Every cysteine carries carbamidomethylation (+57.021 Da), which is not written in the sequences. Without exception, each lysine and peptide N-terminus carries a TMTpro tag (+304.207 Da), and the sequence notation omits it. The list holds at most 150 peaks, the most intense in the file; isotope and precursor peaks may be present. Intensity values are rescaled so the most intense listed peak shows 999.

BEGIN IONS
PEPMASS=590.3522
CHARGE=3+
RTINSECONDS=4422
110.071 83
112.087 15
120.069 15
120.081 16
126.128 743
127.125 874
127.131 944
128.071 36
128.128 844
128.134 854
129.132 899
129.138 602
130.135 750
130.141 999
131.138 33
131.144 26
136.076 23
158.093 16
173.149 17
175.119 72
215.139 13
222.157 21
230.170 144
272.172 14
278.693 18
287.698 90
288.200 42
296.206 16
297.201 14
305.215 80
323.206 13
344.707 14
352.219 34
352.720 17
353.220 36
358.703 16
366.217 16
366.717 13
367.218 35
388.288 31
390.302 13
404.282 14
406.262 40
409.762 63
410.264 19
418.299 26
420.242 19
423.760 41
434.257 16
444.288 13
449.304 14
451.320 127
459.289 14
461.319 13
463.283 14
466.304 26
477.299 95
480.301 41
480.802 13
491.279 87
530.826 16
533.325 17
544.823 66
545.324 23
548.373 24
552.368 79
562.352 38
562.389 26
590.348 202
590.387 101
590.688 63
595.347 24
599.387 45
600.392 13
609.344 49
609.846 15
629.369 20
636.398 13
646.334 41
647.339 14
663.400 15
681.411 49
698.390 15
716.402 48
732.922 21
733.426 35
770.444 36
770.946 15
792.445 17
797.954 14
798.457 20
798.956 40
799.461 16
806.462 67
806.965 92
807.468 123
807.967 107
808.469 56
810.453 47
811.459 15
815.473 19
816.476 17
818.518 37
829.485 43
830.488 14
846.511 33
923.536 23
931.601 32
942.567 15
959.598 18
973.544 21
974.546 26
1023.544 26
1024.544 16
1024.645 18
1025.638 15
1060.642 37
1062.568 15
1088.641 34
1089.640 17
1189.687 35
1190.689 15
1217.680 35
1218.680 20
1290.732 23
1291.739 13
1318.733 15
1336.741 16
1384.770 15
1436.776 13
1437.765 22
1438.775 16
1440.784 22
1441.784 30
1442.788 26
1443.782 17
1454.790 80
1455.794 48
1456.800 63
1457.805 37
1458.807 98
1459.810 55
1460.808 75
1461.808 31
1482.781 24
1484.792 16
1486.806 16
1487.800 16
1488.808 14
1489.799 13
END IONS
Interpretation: RANSLLEETK
Estimated probability: 99%
Modifications: only the fixed ones
Formula: C64[13C]14H135N17[15N]4O24
Precursor mass error: +0.4 ppm
Explained intensity: 74%
Bonds covered: 7 of 9
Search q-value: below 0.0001
Source protein: Vitamin K-dependent protein S (PROS1, P07225)
Protein positions: 41-50
Protein's organism: Homo sapiens
Precursor neutral mass: 1768.035 Da
Order taken from the database: A2-S4
Peak labels: [(112.09, "immonium R-NH3"), (126.13, "tag reporter"), (127.13, "tag reporter"), (127.13, "tag reporter"), (128.13, "tag reporter"), (128.13, "tag reporter"), (129.13, "tag reporter"), (129.14, "tag reporter"), (130.14, "tag reporter"), (130.14, "tag reporter"), (131.14, "tag reporter"), (131.14, "tag reporter"), (305.22, "tag ion"), (358.70, "b4-NH3(2+)"), (367.22, "b4(2+)"), (423.76, "b5(2+)"), (451.32, "y1"), (461.32, "b1"), (480.30, "b6(2+)"), (480.80, "b6(2+) isotope"), (544.82, "b7(2+)"), (545.32, "b7(2+) isotope"), (552.37, "y2"), (590.35, "precursor(3+)"), (590.69, "precursor(3+) isotope"), (609.34, "b8(2+)"), (609.85, "b8(2+) isotope"), (629.37, "b3-NH3"), (663.40, "y3-H2O"), (681.41, "y3"), (716.40, "b4-NH3"), (733.43, "b4"), (792.45, "y4-H2O"), (810.45, "y4"), (811.46, "y4 isotope"), (818.52, "a5"), (829.49, "b5-NH3"), (830.49, "b5-NH3 isotope"), (846.51, "b5"), (923.54, "y5"), (931.60, "a6"), (942.57, "b6-NH3"), (959.60, "b6"), (1060.64, "a7"), (1088.64, "b7"), (1089.64, "b7 isotope"), (1189.69, "a8"), (1190.69, "a8 isotope"), (1217.68, "b8"), (1218.68, "b8 isotope"), (1290.73, "y9-H2O"), (1291.74, "y9-H2O isotope"), (1318.73, "b9")]

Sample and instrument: Taxonomy: Homo sapiens. The digest was prepared with trypsin. Precursors were fragmented using HCD; instrument: Orbitrap Exploris 480.